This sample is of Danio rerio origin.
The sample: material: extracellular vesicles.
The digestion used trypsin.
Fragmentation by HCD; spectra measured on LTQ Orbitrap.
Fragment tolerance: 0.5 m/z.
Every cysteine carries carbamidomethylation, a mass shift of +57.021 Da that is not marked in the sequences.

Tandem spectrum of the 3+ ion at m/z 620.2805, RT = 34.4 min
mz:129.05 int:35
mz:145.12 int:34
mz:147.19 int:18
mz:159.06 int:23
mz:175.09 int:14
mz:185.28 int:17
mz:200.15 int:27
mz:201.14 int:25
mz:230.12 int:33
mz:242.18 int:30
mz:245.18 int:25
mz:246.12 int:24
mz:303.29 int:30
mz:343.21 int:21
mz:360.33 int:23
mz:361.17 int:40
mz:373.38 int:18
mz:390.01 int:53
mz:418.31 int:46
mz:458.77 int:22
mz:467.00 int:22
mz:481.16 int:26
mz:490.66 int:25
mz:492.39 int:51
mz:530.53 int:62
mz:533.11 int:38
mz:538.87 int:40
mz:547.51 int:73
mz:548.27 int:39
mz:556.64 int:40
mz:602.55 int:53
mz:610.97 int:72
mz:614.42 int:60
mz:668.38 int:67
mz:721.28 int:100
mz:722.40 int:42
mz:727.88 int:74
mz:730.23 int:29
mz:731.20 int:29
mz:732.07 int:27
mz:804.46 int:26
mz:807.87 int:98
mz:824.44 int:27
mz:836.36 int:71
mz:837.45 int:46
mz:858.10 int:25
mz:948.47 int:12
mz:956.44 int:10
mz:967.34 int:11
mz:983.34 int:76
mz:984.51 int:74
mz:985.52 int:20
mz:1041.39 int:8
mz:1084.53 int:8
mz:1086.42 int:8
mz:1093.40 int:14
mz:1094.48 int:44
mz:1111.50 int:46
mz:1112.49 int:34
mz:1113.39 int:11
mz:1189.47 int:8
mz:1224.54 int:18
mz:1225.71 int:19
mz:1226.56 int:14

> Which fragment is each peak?
147.19	y(1)
303.29	y(2)
418.31	y(3)
533.11	y(4)
721.28	y(6)
361.17	y(6)^2+
836.36	y(7)
983.34	y(8)
492.39	y(8)^2+
1111.50	y(9)
556.64	y(9)^2+
1224.54	y(10)
538.87	y(13)^3+
858.10	y(14)^2+
145.12	b(2)
129.05	y(1)-H2O
730.23	b(7)-H2O
731.20	b(7)-NH3
614.42	p-H2O^3+
722.40	y(6) isotope
837.45	y(7) isotope
1112.49	y(9) isotope

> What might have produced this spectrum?
SGTCTQIQFDSTDDRK
Confidence in the match: 0.99
Alternatives: -